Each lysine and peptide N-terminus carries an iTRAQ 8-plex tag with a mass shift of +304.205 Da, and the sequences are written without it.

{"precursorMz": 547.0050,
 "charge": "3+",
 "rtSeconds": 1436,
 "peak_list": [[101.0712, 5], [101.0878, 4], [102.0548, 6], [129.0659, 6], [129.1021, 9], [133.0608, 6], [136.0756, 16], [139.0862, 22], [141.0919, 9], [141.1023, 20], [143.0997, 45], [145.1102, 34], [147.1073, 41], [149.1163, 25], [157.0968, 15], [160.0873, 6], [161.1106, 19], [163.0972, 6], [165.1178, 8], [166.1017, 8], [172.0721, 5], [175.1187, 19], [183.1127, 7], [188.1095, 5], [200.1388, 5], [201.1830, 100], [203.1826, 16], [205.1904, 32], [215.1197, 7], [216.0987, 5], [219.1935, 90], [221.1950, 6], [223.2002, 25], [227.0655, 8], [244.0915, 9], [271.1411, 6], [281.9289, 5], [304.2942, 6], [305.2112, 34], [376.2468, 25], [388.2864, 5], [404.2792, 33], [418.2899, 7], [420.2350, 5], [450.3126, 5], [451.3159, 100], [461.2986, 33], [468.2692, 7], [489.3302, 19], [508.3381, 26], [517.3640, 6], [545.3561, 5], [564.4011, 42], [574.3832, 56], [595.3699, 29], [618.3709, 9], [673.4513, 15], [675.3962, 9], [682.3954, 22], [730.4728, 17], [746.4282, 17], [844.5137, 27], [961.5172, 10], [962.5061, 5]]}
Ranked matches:
1. VGIVGNLSSGK | 99%
Molecular formula: C58[13C]14H127N19[15N]2O21 | Intensity explained: 33% | Bonds covered: 10 of 10 | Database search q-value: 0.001 | Protein match: ArfGAP with GTPase domain, ankyrin repeat and PH domain 3 (A0A3Q1GBQ9) | Residues: 143-153
Peak annotations: y1 = 451.32, y2 = 508.34, y3 = 595.37, y4 = 682.40, y10(2+) = 618.37, b1 = 404.28, b2 = 461.30, b3 = 574.38, b4 = 673.45, b5 = 730.47, b6 = 844.51, internal VGN = 271.14, whole tag = 305.21

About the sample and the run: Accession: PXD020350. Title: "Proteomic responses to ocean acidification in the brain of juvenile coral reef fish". The sample was sourced from Acanthochromis polyacanthus. Conditions of this sample: material: whole brain; time: juvenile, 5 weeks old; extract: protein, tryptic peptides, SCX fractionated; mixed channels: control and elevated CO2 (short-term, long-term, inter-generational) for sensitive and tolerant parental phenotypes. Proteins were subjected to digestion with trypsin. The instrument used was Q Exactive HF.